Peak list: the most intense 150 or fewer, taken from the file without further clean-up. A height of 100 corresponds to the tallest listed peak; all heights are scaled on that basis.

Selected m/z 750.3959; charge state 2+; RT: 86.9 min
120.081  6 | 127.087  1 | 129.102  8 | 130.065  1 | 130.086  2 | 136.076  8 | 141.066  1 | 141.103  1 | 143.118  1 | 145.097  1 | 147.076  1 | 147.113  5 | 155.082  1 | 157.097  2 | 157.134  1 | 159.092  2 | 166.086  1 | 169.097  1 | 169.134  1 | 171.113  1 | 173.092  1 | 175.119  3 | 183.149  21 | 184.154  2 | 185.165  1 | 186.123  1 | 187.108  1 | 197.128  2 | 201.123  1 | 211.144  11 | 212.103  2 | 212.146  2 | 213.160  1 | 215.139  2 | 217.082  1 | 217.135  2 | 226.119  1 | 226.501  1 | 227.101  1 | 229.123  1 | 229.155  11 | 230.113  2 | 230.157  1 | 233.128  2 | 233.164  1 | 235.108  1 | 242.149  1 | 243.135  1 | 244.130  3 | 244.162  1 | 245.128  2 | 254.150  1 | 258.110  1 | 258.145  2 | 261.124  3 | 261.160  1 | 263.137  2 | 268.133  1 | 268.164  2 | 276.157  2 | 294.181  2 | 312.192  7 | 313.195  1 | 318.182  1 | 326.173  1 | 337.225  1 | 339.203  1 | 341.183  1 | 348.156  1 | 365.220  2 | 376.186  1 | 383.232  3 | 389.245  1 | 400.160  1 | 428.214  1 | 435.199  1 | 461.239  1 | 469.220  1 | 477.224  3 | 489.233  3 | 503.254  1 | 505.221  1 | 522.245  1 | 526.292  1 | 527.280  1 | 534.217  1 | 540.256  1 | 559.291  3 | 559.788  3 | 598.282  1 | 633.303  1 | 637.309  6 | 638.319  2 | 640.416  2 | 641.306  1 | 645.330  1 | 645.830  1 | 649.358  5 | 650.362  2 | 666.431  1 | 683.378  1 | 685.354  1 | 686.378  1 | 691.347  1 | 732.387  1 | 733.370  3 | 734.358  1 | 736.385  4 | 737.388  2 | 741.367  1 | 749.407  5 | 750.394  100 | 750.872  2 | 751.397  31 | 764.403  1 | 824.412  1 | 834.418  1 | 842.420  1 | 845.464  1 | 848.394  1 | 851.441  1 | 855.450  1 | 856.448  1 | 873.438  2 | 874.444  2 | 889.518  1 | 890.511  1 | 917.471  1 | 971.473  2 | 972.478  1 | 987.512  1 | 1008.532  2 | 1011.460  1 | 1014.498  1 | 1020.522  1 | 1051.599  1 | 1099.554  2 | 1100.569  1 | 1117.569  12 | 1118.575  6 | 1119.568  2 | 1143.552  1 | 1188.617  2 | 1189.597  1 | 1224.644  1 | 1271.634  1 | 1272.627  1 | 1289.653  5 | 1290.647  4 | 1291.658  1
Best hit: PITAPFHSPYLEK
Estimated confidence: highly likely, 90%
Modified residues: none; Calculated mass: 1498.7820 Da; Mass error: -3.2 ppm; Backbone bonds with an ion: 10 of 12; Peptide ends: one end was not made by the enzyme
Assigned peaks:
120.081  immonium F
129.102  y1-H2O
130.086  y1-NH3
136.076  immonium Y
141.103  int(AP-CO)
145.097  int(TA-CO)
147.113  y1
155.082  int(TA-H2O)
169.097  int(AP)
173.092  int(TA)
183.149  a2
184.154  a2 iso1
197.128  int(IT-H2O)
211.144  b2
212.146  b2 iso1
215.139  int(IT)
217.135  int(PF-CO)
233.128  int(PY-CO)
243.135  int(LE)
245.128  int(PF)
258.145  y2-H2O
261.124  int(PY)
276.157  y2
294.181  b3-H2O
312.192  b3
313.195  b3 iso1
348.156  int(SPY)
365.220  b4-H2O
383.232  b4
389.245  y3
461.239  int(SPYL)
469.220  int(PFHS)
503.254  int(PYLE)
559.291  y9^2
559.788  y9^2 iso1
645.330  y11^2
645.830  y11^2 iso1
649.358  y5
650.362  y5 iso1
736.385  y6
737.388  y6 iso1
750.394  prec^2
764.403  b7
851.441  b8
855.450  y7-H2O
856.448  y7-H2O iso1
873.438  y7
874.444  y7 iso1
1020.522  y8
1099.554  y9-H2O
1117.569  y9
1118.575  y9 iso1
1188.617  y10
1224.644  b11
1271.634  y11-H2O
1272.627  y11-H2O iso1
1289.653  y11
1290.647  y11 iso1
1291.658  y11 iso2

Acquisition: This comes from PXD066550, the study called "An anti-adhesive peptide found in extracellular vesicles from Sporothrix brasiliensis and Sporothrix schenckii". The sample material stems from Sporothrix sp. EVs lyophilized, bead-lysed in 8 M urea, reduced (DTT), alkylated (iodoacetamide), trypsin-digested, stage-tip desalted; nanoLC C18 90-min gradient on Orbitrap Exploris 480, DDA with HCD. The digestion used trypsin. Which instrument and fragmentation? Orbitrap Exploris 480 and HCD.